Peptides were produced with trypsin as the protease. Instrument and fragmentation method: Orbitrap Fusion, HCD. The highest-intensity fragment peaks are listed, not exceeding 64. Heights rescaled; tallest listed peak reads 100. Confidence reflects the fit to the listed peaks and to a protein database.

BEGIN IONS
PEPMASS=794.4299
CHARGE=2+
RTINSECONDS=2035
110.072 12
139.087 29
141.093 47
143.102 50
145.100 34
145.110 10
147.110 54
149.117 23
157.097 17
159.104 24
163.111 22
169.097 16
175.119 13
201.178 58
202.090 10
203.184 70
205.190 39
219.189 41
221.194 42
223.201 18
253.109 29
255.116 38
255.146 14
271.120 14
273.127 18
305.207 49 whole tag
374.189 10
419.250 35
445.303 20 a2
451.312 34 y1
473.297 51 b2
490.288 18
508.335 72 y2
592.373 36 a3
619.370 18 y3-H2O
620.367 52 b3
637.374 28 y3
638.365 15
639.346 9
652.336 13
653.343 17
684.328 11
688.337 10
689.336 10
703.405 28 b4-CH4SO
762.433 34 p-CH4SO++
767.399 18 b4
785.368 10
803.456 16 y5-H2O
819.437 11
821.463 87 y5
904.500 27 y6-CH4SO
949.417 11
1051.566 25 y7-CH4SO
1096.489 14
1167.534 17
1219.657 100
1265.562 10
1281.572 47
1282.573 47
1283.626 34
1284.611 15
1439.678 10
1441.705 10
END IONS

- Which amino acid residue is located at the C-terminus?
  Lysine, i.e. K.

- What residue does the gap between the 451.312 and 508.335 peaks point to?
  Observed difference: 57.023. Matching residue: glycine (G). Residue mass: 57.021.

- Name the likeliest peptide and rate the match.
  1) [iTRAQ8plex]-PAFM[Oxidation]PSEGK[iTRAQ8plex]: 0.99